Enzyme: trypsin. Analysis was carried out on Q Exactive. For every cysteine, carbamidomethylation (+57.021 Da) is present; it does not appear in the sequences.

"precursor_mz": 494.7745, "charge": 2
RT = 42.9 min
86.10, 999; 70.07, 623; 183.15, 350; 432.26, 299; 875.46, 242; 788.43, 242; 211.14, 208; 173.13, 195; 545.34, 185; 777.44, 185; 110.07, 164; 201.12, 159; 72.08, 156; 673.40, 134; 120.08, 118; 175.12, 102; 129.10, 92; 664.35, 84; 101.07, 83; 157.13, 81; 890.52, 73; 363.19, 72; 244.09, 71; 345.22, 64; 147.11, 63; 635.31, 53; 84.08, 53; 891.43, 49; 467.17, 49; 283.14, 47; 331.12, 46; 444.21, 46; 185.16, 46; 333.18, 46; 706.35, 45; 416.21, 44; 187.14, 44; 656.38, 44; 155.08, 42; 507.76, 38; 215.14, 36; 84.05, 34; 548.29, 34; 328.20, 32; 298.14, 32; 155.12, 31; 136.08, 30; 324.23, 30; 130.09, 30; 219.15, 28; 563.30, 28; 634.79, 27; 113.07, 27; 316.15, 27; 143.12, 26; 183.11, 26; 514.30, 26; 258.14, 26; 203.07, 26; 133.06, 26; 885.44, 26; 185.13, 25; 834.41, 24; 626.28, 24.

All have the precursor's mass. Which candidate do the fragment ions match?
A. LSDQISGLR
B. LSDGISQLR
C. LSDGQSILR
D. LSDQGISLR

A fits best. Matches (b and y ions) = 10 for A, 6 for B, 6 for C and 8 for D.

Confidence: secure, 99%
Explained peaks: 84.05: immonium Q-NH3 | 86.10: immonium L/I | 101.07: immonium Q | 173.13: a2 | 175.12: y1 | 183.11: b2-H2O | 201.12: b2 | 203.07: internal-SD | 244.09: internal-DQ | 258.14: internal-ISG | 298.14: b3-H2O | 316.15: b3 | 328.20: y3-NH3 | 331.12: internal-SDQ | 345.22: y3 | 416.21: a4 | 432.26: y4 | 444.21: b4 | 545.34: y5 | 656.38: y6-NH3 | 673.40: y6 | 788.43: y7 | 875.46: y8